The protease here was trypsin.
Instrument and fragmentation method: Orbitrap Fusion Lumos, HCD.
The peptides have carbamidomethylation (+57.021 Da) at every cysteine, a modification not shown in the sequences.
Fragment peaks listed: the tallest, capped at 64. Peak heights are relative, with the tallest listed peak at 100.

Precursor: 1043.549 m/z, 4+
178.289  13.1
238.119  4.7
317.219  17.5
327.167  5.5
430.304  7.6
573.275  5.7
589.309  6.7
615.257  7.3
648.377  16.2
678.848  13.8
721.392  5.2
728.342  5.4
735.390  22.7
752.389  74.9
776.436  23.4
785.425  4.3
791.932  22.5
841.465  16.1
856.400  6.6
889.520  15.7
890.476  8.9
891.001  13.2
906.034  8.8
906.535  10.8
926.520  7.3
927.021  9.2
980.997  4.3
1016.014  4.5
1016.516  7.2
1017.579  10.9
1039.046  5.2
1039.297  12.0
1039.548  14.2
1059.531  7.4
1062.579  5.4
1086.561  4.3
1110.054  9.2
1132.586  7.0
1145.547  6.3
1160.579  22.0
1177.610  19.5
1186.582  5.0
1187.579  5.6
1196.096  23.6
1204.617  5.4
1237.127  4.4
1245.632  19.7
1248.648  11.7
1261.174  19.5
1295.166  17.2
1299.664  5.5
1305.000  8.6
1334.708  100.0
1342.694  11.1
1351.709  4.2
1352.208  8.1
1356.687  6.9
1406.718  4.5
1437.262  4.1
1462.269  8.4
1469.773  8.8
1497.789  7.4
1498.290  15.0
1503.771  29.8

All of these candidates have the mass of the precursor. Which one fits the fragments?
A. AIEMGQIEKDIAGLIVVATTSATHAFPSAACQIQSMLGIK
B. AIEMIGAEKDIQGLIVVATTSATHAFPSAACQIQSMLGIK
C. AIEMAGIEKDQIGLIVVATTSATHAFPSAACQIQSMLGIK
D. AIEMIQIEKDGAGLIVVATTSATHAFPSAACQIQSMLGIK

Which one? C, AIEMAGIEKDQIGLIVVATTSATHAFPSAACQIQSMLGIK. b and y ions matched in the spectrum: 34 for A, 34 for B, 36 for C and 34 for D.

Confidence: near certain
Assignments:
mz,ion
1334.71,b26²⁺
752.39,y14²⁺
1503.77,y14
1196.10,y23²⁺
776.44,y7
735.39,b14²⁺
791.93,b15²⁺
1160.58,y22²⁺
1245.63,y24²⁺
1261.17,b25²⁺
1177.61,y10
317.22,y3
1295.17,y25²⁺
648.38,y6
841.47,b16²⁺
889.52,y8
1498.29,b30²⁺ isotope
1039.55,parent-NH3⁴⁺ isotope
678.85,b13²⁺
891.00,b17²⁺
1039.30,parent-NH3⁴⁺
1248.65,y11
1342.69,y26-H2O²⁺
1017.58,y9
927.02,b18²⁺ isotope
1110.05,y21²⁺
1469.77,b14
1462.27,b29²⁺
1352.21,y26²⁺ isotope
430.30,y4
1497.79,b30²⁺
1059.53,y20²⁺
615.26,internal PSAACQ
926.52,b18²⁺
1016.52,y19²⁺ isotope
1132.59,b33³⁺
1356.69,b13
589.31,y10²⁺
573.28,b6
1187.58,y23-NH3²⁺
327.17,internal PSAA
1299.66,b12
1062.58,b21-NH3²⁺
1039.05,parent-H2O⁴⁺
1186.58,b11
1406.72,y13
1016.01,y19²⁺
1237.13,y24-NH3²⁺
1351.71,y26²⁺